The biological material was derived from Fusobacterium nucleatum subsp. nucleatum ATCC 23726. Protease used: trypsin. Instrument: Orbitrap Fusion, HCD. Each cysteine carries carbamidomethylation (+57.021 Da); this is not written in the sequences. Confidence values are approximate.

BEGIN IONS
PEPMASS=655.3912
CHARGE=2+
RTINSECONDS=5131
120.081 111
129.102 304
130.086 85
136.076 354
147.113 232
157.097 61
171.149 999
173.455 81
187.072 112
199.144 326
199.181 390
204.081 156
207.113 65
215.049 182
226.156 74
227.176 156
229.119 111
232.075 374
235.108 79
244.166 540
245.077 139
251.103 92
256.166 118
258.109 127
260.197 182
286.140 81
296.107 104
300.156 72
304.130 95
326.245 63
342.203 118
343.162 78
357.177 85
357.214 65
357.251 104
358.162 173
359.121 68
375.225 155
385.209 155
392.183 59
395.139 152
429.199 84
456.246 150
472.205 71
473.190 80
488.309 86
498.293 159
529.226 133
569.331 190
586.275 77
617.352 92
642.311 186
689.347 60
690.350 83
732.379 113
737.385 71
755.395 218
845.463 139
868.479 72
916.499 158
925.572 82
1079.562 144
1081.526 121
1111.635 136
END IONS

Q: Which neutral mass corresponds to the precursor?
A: The expression (m/z − 1.00728) × 2 evaluates to 1308.768 Da.

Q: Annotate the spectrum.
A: 147.113 y1 +K, 244.166 y2 +P, 357.251 y3 +I, 925.572 y9, 1111.635 y11 +GE, 199.144 b2 +VV, 256.166 b3 +G, 385.209 b4 +E, 456.246 b5 +A, 129.102 y1-18, 130.086 y1-17, 226.156 y2-18, 171.149 a2, 357.214 a4, 258.109 int(GEA), 286.140 int(VGE), 326.245 int(VIL), 343.162 int(AGDV), 357.177 int(VGEA)

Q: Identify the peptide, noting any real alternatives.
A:
#1 VVGEAGDVILIPK - high, 99%
Apparently also in the isolation window: ACYALDEIDLK (2+), giving 232.075 b2, 260.197 y2, 375.225 y3, 395.139 b3, 488.309 y4, 617.352 y5, 732.379 y6, 845.463 y7, 916.499 y8, 1079.562 y9